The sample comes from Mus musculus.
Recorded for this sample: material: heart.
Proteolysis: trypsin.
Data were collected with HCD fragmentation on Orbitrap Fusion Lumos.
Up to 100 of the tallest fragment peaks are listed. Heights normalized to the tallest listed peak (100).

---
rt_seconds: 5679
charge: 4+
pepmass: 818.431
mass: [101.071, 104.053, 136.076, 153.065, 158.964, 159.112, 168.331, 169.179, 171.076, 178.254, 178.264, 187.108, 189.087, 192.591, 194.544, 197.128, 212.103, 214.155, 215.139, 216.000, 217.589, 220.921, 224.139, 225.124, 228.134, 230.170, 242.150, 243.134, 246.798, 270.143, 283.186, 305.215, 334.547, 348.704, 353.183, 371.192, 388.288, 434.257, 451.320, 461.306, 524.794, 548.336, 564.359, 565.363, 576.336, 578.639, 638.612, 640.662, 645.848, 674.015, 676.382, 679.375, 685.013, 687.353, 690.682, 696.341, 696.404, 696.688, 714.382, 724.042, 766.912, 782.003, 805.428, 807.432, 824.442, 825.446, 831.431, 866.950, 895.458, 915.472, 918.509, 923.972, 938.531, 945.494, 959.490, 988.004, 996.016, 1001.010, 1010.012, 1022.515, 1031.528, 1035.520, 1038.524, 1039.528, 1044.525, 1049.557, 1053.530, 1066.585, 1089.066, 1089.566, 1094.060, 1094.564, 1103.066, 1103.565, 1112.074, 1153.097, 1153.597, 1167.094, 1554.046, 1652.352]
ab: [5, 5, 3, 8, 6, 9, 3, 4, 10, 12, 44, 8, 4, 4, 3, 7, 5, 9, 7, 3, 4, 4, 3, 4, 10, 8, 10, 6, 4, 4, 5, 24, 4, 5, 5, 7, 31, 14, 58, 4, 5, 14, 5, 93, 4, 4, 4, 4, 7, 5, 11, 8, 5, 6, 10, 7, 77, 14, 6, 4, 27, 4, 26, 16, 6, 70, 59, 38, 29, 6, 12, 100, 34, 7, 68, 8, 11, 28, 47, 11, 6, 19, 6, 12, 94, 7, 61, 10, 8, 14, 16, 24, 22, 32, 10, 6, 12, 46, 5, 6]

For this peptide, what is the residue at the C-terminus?
The residue is lysine (K).

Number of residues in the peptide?
Number of residues: 24.

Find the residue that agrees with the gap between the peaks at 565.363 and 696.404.
The step is 131.041; methionine (M) has residue mass 131.040 and matches it.

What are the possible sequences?
[TMTpro]-ELEEISERLEEAGGATSVQIEMNK[TMTpro] (0.99)

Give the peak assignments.
101.071: imm Q, 104.053: imm M, 159.112: int(SV-CO), 171.076: int(TS-H2O), 187.108: int(SV), 189.087: int(TS), 214.155: int(QI-CO), 215.139: int(LE-CO), 225.124: int(LE-H2O), 228.134: int(VQ), 242.150: int(QI), 243.134: int(LE), 283.186: y2²⁺, 305.215: tag ion, 348.704: y3²⁺, 353.183: int(QIE-H2O), 371.192: int(QIE), 434.257: b1, 451.320: y1, 524.794: y6-H2O²⁺, 548.336: y2-NH3, 565.363: y2, 645.848: b8²⁺, 676.382: b3, 679.375: y3-NH3, 696.404: y3, 766.912: b10²⁺, 805.428: b4, 807.432: y4-H2O, 825.446: y4, 831.431: b11²⁺, 866.950: b12²⁺, 895.458: b13²⁺, 918.509: b5, 923.972: b14²⁺, 938.531: y5, 959.490: b15²⁺, 1001.010: b16-H2O²⁺, 1010.012: b16²⁺, 1044.525: b17-H2O²⁺, 1049.557: y6-NH3, 1053.530: b17²⁺, 1066.585: y6, 1094.060: b18-H2O²⁺, 1094.564: b18-H2O²⁺+i, 1103.066: b18²⁺, 1103.565: b18²⁺+i, 1167.094: b19²⁺

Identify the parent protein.
Myosin-6 (Myh6, Q02566), residues 1144 to 1167; the same sequence is also encoded elsewhere (other genes: 1).

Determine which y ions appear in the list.
y1, y2, y3, y4, y5 and y6.

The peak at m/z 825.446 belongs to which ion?
That peak, m/z 825.446, is y4: the last 4 residues (EMNK), charge 1+.

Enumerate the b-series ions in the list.
b1, b3, b4, b5, b8, b10, b11, b12, b13, b14, b15, b16, b17, b18 and b19.